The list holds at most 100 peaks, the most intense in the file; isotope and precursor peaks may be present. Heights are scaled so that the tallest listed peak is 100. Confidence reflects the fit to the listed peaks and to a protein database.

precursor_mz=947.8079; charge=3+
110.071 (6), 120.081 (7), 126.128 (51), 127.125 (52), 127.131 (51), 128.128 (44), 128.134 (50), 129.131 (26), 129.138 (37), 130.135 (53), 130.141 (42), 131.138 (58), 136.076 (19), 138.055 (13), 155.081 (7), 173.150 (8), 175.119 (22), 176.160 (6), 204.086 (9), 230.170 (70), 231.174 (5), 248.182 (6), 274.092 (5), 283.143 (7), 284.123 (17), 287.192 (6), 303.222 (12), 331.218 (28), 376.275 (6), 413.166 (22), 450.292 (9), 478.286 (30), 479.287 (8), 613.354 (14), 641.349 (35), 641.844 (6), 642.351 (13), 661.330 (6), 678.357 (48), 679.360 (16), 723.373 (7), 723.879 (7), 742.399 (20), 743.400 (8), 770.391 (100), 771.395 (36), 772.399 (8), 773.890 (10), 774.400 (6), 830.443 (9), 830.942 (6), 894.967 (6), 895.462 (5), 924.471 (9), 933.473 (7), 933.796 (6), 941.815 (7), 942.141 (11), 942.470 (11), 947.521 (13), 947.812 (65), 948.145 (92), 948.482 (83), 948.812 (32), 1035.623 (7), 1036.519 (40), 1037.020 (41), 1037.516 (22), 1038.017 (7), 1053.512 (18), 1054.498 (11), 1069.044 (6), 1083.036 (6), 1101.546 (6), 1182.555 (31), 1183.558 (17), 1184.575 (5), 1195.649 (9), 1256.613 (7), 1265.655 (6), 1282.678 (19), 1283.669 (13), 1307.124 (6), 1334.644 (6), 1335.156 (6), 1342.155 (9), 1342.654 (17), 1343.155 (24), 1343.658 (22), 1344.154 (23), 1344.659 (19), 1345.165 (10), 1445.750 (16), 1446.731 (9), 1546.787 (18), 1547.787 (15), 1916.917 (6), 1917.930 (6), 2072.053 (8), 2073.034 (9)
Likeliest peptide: [TMT6plex]-TFYEPGEEITYSC[Carbamidomethyl]K[TMT6plex]PGYVSR
Probability correct: 99%
Also possible: none close
PTMs: a TMT 6/10/11-plex tag on the N-terminus, carbamidomethylation on C13 and a TMT 6/10/11-plex tag on K14 | Calculated monoisotopic mass: 2840.4097 Da | Matched intensity: 83% | Backbone bonds with an ion: 14 of 19 | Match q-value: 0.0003 | Protein's organism: Homo sapiens | Precursor neutral mass: 2840.402 Da
Ion assignments: 120.081 = imm F; 126.128 = tag reporter; 127.125 = tag reporter; 127.131 = tag reporter; 128.128 = tag reporter; 128.134 = tag reporter; 129.131 = tag reporter; 129.138 = tag reporter; 130.135 = tag reporter; 130.141 = tag reporter; 131.138 = tag reporter; 136.076 = imm Y; 155.081 = internal PG; 175.119 = y1; 230.170 = whole tag; 231.174 = whole tag iso1; 284.123 = internal EPG; 303.222 = a1; 331.218 = b1; 413.166 = internal EPGE; 450.292 = a2; 478.286 = b2; 479.287 = b2 iso1; 613.354 = a3; 641.349 = b3; 642.351 = b3 iso1; 661.330 = y6-NH3; 678.357 = y6; 679.360 = y6 iso1; 723.373 = y10 2+; 723.879 = y10 2+ iso1; 742.399 = a4; 743.400 = a4 iso1; 770.391 = b4; 771.395 = b4 iso1; 772.399 = b4 iso2; 773.890 = y11 2+; 830.443 = y12 2+; 830.942 = y12 2+ iso1; 894.967 = y13 2+; 895.462 = y13 2+ iso1; 924.471 = b6; 941.815 = prec-H2O 3+; 942.141 = prec-H2O 3+ iso1; 942.470 = prec-H2O 3+ iso2; 947.812 = prec 3+; 948.145 = prec 3+ iso1; 948.482 = prec 3+ iso2; 948.812 = prec 3+ iso3; 1035.623 = y7; 1036.519 = y16 2+; 1037.020 = y16 2+ iso1; 1037.516 = y16 2+ iso2; 1038.017 = y16 2+ iso3; 1053.512 = b7; 1182.555 = b8; 1183.558 = b8 iso1; 1195.649 = y8; 1265.655 = y9-NH3; 1282.678 = y9; 1445.750 = y10; 1546.787 = y11; 1547.787 = y11 iso1; 2072.053 = y16

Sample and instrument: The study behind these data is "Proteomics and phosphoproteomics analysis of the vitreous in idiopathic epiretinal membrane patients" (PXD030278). Sample: Homo sapiens. Conditions of this sample: material: vitreous humor. The proteins were cleaved with trypsin. Spectra from Orbitrap Exploris 480, fragmentation method HCD.